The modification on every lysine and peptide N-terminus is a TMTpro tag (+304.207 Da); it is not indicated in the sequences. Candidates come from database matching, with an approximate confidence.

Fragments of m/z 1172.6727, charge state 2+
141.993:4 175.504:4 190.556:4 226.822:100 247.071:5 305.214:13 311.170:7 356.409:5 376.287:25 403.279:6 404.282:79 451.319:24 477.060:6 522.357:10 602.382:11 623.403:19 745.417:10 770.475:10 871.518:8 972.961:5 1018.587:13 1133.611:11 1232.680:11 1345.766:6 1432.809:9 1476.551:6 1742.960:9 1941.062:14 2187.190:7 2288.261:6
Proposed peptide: VPTPNVSLVDFTFTAK (confidence 99%)
Mods: only the fixed ones
Calculated mass: 2343.3335 Da
Precursor error: -1.1 ppm
Matched intensity: 62%
Backbone bonds with an ion: 12 of 15
Protein: Glyceraldehyde-3-phosphate dehydrogenase (gapdh, Q6MP20)
Position in protein: 234-249
Neutral mass: 2343.331 Da
Identified fragments:
| m/z | ion |
|---|---|
| 305.21 | cleaved tag |
| 311.17 | PNV internal |
| 376.29 | a1 |
| 404.28 | b1 |
| 451.32 | y1 |
| 522.36 | y2 |
| 602.38 | b3 |
| 623.40 | y3 |
| 770.48 | y4 |
| 871.52 | y5 |
| 1018.59 | y6 |
| 1133.61 | y7 |
| 1232.68 | y8 |
| 1345.77 | y9 |
| 1432.81 | y10 |
| 1742.96 | y13 |
| 1941.06 | y15 |

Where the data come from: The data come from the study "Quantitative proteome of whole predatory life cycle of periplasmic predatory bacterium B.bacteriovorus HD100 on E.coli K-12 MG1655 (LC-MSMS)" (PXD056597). The sample is from Bdellovibrio bacteriovorus HD100. Experimental condition: strain: HD100 and K-12 MG1655; material: cell pellet; genotype: wild type; medium: Ca/HEPES buffer. Peptides were produced with trypsin as the protease. The mass spectrometer used for acquisition was Orbitrap Fusion Lumos.